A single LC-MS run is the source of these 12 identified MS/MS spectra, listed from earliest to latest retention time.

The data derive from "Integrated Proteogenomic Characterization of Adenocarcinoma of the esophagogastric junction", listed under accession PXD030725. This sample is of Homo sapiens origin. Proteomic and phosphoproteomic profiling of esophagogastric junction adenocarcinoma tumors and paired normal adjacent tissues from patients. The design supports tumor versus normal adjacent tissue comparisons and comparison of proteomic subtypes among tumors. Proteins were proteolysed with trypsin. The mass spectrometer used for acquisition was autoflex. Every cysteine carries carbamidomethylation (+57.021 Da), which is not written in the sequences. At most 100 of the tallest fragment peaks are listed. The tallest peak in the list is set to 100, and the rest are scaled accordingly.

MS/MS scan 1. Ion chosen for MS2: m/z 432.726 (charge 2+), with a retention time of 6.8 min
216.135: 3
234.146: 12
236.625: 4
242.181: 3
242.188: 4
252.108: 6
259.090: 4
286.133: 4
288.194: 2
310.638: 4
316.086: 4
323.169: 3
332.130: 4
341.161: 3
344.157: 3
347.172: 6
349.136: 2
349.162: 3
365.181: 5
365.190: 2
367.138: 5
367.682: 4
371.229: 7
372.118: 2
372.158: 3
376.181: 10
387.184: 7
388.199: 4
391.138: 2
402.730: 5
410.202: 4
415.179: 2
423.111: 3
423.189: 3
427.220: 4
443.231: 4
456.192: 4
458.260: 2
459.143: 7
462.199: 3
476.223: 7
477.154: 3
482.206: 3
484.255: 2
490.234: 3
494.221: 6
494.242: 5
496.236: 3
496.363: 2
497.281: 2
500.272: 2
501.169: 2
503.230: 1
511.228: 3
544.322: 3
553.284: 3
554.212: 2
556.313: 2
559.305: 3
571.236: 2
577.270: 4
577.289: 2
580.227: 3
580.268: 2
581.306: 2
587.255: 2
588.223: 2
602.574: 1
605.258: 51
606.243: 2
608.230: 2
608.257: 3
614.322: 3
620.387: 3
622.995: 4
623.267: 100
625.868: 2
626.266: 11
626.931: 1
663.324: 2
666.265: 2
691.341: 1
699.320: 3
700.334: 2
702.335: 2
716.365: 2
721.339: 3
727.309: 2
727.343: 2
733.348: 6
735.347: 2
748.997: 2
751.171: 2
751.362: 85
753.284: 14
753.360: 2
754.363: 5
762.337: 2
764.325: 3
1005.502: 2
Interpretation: IKEEMSK (prob. 95%)
Monoisotopic mass: 863.4423 Da; Order not shown by the fragments: S6-K7
Labelled peaks: 216.14 (y2-H2O) | 234.15 (y2) | 242.19 (b2) | 259.09 (internal-EE) | 347.17 (y3-H2O) | 365.18 (y3) | 371.23 (b3) | 376.18 (y6++) | 387.18 (internal-KEE) | 476.22 (y4-H2O) | 494.22 (y4) | 500.27 (b4) | 605.26 (y5-H2O) | 606.24 (y5-NH3) | 623.27 (y5) | 700.33 (b6-H2O) | 733.35 (y6-H2O) | 751.36 (y6)

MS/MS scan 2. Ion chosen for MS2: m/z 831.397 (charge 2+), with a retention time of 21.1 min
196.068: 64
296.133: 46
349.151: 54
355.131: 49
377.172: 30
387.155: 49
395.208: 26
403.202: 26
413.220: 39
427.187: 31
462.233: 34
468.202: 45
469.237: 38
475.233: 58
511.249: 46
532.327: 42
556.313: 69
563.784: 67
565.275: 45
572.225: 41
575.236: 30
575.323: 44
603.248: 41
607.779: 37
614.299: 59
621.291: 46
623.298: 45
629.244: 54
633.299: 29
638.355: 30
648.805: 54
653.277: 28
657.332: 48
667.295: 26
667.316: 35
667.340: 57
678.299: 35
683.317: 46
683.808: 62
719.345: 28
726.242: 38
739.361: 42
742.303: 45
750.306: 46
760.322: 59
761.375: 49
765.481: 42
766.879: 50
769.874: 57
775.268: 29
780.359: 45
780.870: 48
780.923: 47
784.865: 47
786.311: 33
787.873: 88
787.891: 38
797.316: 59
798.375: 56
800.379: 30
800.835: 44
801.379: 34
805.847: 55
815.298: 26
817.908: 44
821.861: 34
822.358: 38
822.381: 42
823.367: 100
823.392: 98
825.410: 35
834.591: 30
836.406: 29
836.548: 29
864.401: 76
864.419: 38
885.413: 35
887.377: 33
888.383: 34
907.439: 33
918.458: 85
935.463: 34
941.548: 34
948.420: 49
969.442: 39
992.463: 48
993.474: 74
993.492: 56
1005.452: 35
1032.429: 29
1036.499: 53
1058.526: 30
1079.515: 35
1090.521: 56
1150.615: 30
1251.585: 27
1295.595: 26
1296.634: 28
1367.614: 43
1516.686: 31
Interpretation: SPLGGGGGSGASSQAACLK (prob. 90%)
Monoisotopic mass: 1660.7839 Da; Order not shown by the fragments: L3-G6, S9-G10, S13-K19
Labelled peaks: 403.20 (y3-NH3) | 469.24 (b6) | 565.28 (b8-H2O) | 739.36 (y17++) | 780.36 (b11-H2O) | 787.89 (y18++) | 798.38 (b11) | 822.38 (parent-H2O++) | 864.42 (y8) | 885.41 (b12) | 935.46 (y9) | 1079.52 (y11)

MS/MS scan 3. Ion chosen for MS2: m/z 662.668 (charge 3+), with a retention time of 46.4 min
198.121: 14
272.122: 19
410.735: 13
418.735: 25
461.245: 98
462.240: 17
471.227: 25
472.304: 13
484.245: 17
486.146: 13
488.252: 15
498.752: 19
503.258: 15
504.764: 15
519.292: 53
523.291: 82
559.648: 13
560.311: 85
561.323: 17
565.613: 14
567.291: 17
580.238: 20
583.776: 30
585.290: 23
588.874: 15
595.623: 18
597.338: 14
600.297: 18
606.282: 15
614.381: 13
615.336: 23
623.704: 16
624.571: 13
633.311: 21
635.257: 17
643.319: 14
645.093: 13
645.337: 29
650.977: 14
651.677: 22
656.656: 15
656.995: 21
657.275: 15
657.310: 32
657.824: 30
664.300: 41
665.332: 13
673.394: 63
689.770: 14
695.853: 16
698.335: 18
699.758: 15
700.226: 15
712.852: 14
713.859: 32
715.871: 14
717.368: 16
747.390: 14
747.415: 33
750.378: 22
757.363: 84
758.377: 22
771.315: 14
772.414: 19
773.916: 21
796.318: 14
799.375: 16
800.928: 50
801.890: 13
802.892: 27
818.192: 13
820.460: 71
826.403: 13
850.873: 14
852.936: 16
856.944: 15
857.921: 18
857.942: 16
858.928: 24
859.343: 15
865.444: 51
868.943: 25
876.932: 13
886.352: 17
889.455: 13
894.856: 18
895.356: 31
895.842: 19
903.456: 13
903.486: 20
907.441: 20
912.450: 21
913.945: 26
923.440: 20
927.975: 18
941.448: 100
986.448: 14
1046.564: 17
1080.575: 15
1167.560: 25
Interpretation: RPTELCPSPQFIVGGATR (prob. 90%)
Monoisotopic mass: 1985.0153 Da; Order not shown by the fragments: R1-E4, P7-S8, P9-Q10, G14-R18
Labelled peaks: 410.74 (y8++) | 461.25 (y5) | 471.23 (b8++) | 484.25 (b4) | 523.29 (y10++) | 560.31 (y6) | 583.78 (b10++) | 597.34 (b5) | 615.34 (y12++) | 657.00 (parent-NH3+++) | 657.31 (b11++) | 673.39 (y7) | 713.86 (b12++) | 757.36 (b6) | 820.46 (y8) | 923.44 (b8-H2O) | 941.45 (b8)

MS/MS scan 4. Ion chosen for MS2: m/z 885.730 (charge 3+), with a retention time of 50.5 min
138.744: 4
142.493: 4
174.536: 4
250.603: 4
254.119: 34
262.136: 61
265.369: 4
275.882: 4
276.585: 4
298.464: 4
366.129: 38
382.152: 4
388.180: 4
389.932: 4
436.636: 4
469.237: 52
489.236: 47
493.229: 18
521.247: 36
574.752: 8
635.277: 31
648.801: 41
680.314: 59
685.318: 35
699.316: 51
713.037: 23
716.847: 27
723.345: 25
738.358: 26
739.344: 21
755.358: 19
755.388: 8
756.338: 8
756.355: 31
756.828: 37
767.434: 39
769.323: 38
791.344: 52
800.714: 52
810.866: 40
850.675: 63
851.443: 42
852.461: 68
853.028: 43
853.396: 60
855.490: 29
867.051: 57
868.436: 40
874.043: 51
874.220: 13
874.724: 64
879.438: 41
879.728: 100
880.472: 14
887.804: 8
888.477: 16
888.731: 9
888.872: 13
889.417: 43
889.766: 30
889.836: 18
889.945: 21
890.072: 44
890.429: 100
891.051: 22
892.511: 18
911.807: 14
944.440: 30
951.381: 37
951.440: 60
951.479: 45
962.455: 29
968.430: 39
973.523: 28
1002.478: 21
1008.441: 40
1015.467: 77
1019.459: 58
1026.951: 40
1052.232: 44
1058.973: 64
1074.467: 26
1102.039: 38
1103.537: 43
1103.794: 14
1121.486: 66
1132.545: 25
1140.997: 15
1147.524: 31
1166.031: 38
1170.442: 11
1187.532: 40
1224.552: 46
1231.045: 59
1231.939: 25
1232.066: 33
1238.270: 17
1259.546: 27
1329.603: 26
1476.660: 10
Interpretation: GHSGAVMELHYNTDGSMLFSASTDK (prob. 99%)
Monoisotopic mass: 2654.1741 Da; Order not shown by the fragments: G1-H2, G4-M7, L9-H10, Y11-N12, G15-M17, F19-S20, A21-T23, D24-K25
Labelled peaks: 254.12 (a3) | 262.14 (y2) | 521.25 (y5) | 648.80 (b12++) | 680.31 (y13++) | 699.32 (b13++) | 755.36 (y7) | 756.83 (b14++) | 769.32 (b8) | 868.44 (y8) | 879.73 (parent-H2O+++) | 1008.44 (y18++) | 1015.47 (b19-H2O++) | 1019.46 (b10) | 1058.97 (b20-H2O++) | 1187.53 (y22++) | 1231.05 (y23++)

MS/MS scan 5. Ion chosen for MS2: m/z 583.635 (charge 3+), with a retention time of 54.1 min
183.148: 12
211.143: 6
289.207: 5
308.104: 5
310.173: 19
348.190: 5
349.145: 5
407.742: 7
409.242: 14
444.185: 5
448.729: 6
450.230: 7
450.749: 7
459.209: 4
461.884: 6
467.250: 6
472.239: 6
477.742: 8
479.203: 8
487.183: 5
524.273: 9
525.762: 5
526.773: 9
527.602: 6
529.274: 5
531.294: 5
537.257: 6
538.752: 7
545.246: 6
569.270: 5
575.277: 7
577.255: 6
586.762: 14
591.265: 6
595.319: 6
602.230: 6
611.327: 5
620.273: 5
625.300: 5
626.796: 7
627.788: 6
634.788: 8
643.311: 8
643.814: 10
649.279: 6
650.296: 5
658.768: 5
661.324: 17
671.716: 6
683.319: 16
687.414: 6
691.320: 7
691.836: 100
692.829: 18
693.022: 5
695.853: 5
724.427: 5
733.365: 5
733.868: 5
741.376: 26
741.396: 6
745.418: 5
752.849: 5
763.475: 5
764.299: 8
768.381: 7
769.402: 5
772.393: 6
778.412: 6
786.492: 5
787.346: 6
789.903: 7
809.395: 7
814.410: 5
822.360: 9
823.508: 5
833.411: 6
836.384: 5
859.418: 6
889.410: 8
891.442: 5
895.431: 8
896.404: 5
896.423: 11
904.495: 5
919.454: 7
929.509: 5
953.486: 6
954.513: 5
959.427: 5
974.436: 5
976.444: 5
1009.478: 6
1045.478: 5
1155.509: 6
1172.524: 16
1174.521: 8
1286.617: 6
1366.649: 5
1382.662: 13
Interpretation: VAPVPLYNSFHDVYK (prob. 99%)
Monoisotopic mass: 1747.8934 Da; Order not shown by the fragments: V1-A2, S9-F10, Y14-K15
Labelled peaks: 310.17 (y2) | 409.24 (y3) | 524.27 (y4) | 575.28 (internal-PLYNS) | 586.76 (y9++) | 634.79 (y10-NH3++) | 643.31 (y10++) | 643.81 (y10++ iso1) | 661.32 (y5) | 683.32 (y11-NH3++) | 691.84 (y11++) | 741.38 (y12++) | 789.90 (y13++) | 895.43 (y7) | 1009.48 (y8) | 1155.51 (y9-NH3) | 1172.52 (y9) | 1382.66 (y11)

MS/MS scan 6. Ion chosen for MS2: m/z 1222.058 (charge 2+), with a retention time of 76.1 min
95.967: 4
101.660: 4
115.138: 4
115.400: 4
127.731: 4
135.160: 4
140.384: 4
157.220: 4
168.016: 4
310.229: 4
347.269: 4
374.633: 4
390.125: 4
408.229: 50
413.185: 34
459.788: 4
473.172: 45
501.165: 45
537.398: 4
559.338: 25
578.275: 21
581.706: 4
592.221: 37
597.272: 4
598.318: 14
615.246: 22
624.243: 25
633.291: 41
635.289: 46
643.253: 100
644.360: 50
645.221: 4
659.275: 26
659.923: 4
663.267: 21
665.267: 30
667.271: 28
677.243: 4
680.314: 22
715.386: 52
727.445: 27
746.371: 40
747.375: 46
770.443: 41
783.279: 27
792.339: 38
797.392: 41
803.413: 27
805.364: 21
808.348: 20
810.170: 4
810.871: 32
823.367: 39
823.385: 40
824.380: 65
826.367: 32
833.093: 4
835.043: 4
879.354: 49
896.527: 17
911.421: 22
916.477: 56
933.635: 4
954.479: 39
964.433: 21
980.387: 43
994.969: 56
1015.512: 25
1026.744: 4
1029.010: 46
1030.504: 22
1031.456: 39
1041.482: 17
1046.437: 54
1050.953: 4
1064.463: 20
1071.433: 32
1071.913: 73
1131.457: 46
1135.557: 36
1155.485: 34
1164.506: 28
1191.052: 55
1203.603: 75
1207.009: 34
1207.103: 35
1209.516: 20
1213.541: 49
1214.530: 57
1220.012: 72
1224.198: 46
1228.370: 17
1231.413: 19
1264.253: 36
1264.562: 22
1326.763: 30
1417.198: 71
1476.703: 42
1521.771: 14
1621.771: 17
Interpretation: DDTIM(ox)ATESEVTAFAVLDQDQK (prob. 90%)
Monoisotopic mass: 2442.1108 Da; Order not shown by the fragments: D1-M5, T7-S9, E10-F14, A15-V16, D18-K22
Labelled peaks: 592.22 (b5) | 633.29 (y5) | 663.27 (b6) | 746.37 (y6) | 916.48 (y8) | 980.39 (b9) | 1213.54 (parent-NH3++)

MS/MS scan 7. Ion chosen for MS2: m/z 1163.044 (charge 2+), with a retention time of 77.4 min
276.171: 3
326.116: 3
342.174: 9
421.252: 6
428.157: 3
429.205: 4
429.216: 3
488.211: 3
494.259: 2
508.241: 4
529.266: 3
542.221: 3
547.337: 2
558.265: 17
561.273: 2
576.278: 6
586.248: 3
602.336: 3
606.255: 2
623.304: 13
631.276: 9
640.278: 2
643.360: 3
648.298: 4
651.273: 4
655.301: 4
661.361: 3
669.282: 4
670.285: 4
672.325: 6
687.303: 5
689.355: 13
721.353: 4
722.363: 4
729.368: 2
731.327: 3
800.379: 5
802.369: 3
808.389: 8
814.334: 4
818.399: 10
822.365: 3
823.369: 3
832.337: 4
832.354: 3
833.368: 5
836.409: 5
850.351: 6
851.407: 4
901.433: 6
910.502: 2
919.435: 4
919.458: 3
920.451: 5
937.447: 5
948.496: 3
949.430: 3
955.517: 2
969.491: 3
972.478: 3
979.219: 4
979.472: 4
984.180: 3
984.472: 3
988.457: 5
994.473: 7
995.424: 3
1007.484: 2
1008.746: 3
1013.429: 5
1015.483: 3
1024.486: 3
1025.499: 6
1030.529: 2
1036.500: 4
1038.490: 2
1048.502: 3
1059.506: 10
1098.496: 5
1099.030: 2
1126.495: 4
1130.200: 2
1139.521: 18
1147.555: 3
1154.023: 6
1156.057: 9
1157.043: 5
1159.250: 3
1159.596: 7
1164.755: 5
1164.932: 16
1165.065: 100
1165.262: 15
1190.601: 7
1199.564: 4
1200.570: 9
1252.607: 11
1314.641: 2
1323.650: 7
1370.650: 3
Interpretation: YSYTATYYIYDLSNGEFVR (prob. 90%)
Monoisotopic mass: 2324.0637 Da; Order not shown by the fragments: Y1-A5, D11-L12, N14-E16, F17-R19
Labelled peaks: 421.25 (y3) | 586.25 (b5) | 669.28 (b6-H2O) | 687.30 (b6) | 721.35 (y6) | 729.37 (y12-H2O++) | 808.39 (y7) | 822.37 (a7) | 832.35 (b7-H2O) | 850.35 (b7) | 995.42 (b8-H2O) | 1013.43 (b8) | 1036.50 (y9) | 1126.50 (b9) | 1154.02 (parent-H2O++) | 1199.56 (y10)

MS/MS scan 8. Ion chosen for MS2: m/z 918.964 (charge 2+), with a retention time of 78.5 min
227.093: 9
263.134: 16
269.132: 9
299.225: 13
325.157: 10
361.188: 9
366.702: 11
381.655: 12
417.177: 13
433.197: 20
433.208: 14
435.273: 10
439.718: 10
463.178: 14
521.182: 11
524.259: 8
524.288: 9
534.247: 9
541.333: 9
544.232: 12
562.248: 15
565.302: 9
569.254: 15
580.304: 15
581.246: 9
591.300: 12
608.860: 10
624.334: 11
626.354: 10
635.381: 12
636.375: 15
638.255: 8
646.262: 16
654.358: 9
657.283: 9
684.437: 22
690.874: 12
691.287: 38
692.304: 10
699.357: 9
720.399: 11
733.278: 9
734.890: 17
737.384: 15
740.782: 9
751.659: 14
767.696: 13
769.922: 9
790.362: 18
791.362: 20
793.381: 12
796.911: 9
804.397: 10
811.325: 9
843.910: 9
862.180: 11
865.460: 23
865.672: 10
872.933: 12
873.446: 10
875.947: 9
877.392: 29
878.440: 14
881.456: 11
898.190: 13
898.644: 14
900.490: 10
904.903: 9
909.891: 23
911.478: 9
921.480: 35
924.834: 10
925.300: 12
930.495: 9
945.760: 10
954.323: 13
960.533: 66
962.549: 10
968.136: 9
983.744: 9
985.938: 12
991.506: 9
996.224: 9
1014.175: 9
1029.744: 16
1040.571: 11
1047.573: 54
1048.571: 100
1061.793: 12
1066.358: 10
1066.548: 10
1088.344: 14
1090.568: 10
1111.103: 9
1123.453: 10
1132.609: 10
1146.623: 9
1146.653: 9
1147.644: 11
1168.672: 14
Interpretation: VAFDEEVSPEVVEIFK (prob. 90%)
Monoisotopic mass: 1835.9193 Da; Order not shown by the fragments: V1-D4, P9-V11, V12-K16
Labelled peaks: 433.21 (b4) | 463.18 (internal-AFDE) | 524.29 (y9++) | 544.23 (b5-H2O) | 562.25 (b5) | 565.30 (y10-NH3++) | 635.38 (y5) | 691.29 (b6) | 790.36 (b7) | 877.39 (b8) | 960.53 (y8) | 1047.57 (y9) | 1146.65 (y10)

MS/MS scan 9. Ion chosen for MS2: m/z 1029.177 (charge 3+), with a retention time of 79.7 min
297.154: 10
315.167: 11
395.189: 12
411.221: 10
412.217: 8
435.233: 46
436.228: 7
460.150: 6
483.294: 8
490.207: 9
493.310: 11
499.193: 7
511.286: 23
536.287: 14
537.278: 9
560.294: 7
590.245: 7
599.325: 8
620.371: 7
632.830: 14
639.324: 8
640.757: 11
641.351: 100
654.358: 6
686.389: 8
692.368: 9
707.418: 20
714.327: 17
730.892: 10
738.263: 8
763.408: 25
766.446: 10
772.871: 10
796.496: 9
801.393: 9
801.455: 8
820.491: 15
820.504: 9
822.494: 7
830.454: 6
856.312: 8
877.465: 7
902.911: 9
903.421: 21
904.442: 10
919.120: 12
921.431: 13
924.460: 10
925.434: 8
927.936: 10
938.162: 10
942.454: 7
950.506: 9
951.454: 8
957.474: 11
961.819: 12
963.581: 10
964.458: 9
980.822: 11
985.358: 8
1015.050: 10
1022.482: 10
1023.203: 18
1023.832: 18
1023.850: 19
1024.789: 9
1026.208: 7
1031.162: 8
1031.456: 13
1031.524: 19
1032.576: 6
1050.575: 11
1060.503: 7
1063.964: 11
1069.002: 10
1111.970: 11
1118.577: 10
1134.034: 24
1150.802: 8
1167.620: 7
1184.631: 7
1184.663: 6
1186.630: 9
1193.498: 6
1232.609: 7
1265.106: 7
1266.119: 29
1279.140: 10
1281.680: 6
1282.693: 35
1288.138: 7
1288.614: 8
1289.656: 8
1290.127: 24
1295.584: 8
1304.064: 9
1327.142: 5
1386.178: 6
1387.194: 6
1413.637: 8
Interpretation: NSLPVPVLETYNTCDTPPPLNNLTPYR (prob. 99%)
Monoisotopic mass: 3084.5226 Da; Order not shown by the fragments: N1-L3, P6-V7, Y11-T16, P18-L20, N22-L23, P25-R27
Labelled peaks: 297.15 (b3-H2O) | 315.17 (b3) | 395.19 (b4-NH3) | 412.22 (b4) | 435.23 (y3) | 483.29 (a5) | 511.29 (b5) | 536.29 (y4) | 632.83 (y11-NH3++) | 641.35 (y11++) | 707.42 (b7) | 763.41 (y6) | 820.49 (b8) | 877.47 (y7) | 924.46 (y24+++) | 927.94 (y16-H2O++) | 1032.58 (b10-H2O) | 1050.58 (b10) | 1060.50 (y18-NH3++) | 1069.00 (y18++) | 1167.62 (y10-NH3) | 1184.63 (y10) | 1279.14 (y22-H2O++) | 1281.68 (y11) | 1288.14 (y22++) | 1386.18 (y24++)

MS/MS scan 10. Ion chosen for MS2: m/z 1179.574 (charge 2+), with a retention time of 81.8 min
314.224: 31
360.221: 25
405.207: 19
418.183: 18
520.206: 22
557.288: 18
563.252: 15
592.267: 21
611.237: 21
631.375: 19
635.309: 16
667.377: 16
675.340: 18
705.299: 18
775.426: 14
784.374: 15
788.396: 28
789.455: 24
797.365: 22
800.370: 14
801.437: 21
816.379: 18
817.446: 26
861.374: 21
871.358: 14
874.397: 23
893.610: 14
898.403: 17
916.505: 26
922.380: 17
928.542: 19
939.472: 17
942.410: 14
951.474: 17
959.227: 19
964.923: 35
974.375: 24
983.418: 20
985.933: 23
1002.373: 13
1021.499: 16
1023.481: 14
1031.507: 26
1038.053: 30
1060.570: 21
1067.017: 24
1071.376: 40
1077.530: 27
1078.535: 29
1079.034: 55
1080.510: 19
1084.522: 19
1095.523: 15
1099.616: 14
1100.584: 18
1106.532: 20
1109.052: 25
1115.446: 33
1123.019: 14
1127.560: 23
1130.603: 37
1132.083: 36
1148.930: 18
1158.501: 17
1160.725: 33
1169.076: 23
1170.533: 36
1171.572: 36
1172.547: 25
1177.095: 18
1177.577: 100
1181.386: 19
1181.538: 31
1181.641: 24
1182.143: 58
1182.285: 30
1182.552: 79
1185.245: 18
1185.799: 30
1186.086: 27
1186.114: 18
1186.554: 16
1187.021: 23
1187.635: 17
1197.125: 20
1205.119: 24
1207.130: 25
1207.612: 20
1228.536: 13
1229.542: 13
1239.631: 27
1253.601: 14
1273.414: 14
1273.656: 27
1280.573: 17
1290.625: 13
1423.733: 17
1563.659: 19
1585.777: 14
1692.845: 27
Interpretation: LKAEDFIVDVINMDYGMQEK (prob. 90%)
Monoisotopic mass: 2357.1283 Da; Order not shown by the fragments: K2-A3, E4-D5, F6-I7, D9-V10, N12-Y15, G16-E19
Labelled peaks: 557.29 (b5) | 592.27 (y5) | 817.45 (b7) | 916.51 (b8) | 1023.48 (y17++) | 1106.53 (b19++) | 1115.45 (y9) | 1123.02 (y19++) | 1130.60 (b10) | 1228.54 (y10) | 1229.54 (y10 iso1) | 1585.78 (b14-H2O)

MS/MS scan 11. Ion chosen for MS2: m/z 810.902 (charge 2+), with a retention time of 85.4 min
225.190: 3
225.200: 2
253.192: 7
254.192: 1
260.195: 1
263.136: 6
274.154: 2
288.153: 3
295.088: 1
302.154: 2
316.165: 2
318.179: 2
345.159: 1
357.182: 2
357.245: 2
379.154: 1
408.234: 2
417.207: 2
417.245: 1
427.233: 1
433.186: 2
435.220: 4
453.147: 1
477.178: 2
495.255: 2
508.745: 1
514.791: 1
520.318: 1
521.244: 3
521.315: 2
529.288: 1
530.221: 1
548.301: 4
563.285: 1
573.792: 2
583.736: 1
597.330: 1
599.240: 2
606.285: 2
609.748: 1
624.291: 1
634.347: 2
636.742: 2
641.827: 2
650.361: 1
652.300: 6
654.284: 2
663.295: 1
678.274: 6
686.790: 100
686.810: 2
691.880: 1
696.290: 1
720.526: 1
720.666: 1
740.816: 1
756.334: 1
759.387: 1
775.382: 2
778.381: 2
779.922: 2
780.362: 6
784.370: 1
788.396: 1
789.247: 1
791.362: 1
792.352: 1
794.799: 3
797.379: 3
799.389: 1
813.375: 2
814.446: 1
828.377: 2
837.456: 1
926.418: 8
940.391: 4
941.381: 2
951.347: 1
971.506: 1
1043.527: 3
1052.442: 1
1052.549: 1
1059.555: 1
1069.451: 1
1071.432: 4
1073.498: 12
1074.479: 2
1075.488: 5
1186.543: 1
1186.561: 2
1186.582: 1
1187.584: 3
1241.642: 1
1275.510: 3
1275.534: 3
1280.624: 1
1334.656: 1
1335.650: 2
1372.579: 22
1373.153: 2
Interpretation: SLSFLFEYIGEMGK (prob. 90%)
Monoisotopic mass: 1619.7905 Da; Order not shown by the fragments: S1-S3, Y8-I9, G10-K14
Labelled peaks: 288.15 (b3) | 417.21 (b4-H2O) | 435.22 (b4) | 521.24 (y5) | 548.30 (b5) | 780.36 (y7-NH3) | 797.38 (y7) | 926.42 (y8) | 1073.50 (y9) | 1186.58 (y10)

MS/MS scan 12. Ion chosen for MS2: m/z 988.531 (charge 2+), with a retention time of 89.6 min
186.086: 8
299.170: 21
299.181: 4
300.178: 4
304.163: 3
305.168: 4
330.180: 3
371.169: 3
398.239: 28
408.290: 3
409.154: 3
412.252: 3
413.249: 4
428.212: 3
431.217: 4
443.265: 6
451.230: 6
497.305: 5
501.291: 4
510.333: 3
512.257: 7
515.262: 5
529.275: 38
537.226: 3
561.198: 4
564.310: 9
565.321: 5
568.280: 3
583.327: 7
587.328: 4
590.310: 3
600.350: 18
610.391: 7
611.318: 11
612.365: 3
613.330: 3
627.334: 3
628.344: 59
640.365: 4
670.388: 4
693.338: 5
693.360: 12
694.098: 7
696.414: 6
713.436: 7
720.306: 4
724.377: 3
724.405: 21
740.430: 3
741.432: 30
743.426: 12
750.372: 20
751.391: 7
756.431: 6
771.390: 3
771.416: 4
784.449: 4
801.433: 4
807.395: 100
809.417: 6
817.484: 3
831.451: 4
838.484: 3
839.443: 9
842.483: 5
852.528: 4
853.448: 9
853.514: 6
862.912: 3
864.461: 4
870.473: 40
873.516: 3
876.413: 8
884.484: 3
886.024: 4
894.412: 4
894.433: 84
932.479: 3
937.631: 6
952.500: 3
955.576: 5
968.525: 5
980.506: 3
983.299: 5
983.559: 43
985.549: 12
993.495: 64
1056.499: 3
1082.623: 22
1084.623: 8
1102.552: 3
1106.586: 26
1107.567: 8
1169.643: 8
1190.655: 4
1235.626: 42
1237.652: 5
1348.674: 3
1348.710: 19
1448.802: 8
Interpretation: ANIVMVLEIVSGGELFER (prob. 99%)
Monoisotopic mass: 1975.0448 Da; Order not shown by the fragments: A1-N2, E17-R18
Labelled peaks: 186.09 (b2) | 299.17 (b3) | 304.16 (y2) | 398.24 (b4) | 443.27 (internal-IVMV) | 451.23 (y3) | 512.26 (b5-NH3) | 529.28 (b5) | 564.31 (y4) | 600.35 (a6) | 611.32 (b6-NH3) | 628.34 (b6) | 693.36 (y5) | 713.44 (a7) | 724.41 (y13++) | 741.43 (b7) | 750.37 (y6) | 807.40 (y7) | 839.44 (y15++) | 842.48 (a8) | 853.45 (b8-NH3) | 870.47 (b8) | 876.41 (y8-H2O) | 894.43 (y8) | 983.56 (b9) | 993.50 (y9) | 1082.62 (b10) | 1106.59 (y10) | 1169.64 (b11) | 1235.63 (y11) | 1348.71 (y12)